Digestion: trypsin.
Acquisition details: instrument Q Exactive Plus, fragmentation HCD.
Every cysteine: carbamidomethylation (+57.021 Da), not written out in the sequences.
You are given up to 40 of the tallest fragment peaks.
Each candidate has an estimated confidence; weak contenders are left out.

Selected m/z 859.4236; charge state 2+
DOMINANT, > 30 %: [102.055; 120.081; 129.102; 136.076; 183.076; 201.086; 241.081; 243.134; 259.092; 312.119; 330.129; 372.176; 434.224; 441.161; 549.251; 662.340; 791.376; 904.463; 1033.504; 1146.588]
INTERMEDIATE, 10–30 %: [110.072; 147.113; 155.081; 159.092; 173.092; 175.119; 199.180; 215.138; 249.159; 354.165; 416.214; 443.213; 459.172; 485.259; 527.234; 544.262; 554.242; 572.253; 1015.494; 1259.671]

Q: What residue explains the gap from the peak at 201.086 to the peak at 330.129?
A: Gap: 129.043 | Match: glutamate (E) | Residue mass: 129.043

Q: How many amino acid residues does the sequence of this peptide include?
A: It contains 15 residues.

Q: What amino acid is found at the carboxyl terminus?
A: Lysine, symbol K.

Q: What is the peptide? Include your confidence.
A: EAEELIEIEIDGTEK - 0.99

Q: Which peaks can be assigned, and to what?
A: 102.055: a_1 | 129.102: y_1-H2O | 147.113: y_1 | 173.092: a_2 | 183.076: b_2-H2O | 201.086: b_2 | 215.138: int EL-CO | 241.081: int EE-H2O | 243.134: int EL | 259.092: int EE | 312.119: b_3-H2O | 330.129: b_3 | 354.165: int EEL-H2O | 372.176: int EEL | 416.214: y_4-H2O | 434.224: y_4 | 441.161: b_4-H2O | 443.213: int AEEL | 459.172: b_4 | 485.259: int EELI | 544.262: a_5 | 549.251: y_5 | 554.242: b_5-H2O | 572.253: b_5 | 662.340: y_6 | 791.376: y_7 | 904.463: y_8 | 1015.494: y_9-H2O | 1033.504: y_9 | 1146.588: y_10 | 1259.671: y_11

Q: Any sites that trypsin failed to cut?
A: None were missed.

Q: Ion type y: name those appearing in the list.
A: y1, y4, y5, y6, y7, y8, y9, y10 and y11.

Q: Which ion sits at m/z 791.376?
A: The peak at m/z 791.376 comes from y_7, that is, the last 7 residues (EIDGTEK), charge 1+.